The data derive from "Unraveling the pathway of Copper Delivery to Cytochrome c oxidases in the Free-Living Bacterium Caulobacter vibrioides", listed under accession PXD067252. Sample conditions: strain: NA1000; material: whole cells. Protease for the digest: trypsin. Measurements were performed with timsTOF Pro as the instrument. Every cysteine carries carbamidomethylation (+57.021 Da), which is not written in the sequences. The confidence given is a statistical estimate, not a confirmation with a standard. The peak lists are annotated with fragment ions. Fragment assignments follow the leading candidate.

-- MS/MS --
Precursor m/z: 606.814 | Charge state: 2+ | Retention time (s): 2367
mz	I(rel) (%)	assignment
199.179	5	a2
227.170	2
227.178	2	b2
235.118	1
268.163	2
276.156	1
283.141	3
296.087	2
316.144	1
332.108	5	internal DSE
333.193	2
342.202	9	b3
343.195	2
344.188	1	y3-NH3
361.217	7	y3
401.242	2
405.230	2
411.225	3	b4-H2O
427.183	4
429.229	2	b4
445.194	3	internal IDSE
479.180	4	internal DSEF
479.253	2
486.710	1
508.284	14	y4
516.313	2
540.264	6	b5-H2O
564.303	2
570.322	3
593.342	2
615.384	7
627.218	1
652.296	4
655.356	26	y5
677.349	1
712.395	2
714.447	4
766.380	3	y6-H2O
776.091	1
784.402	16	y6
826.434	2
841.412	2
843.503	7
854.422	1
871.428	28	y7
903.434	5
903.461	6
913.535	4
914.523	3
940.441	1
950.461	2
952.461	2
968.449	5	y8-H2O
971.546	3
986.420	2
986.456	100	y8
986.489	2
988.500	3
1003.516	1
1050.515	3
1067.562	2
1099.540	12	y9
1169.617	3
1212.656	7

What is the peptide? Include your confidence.
LIDSEFFSVR - 99%

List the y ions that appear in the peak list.
y3, y4, y5, y6, y7, y8 and y9.

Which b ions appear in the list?
b2, b3 and b4.

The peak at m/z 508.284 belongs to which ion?
Ion: y4. m/z: 508.284. Corresponds to the last 4 residues (FSVR), charge 1+.

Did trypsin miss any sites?
No, none.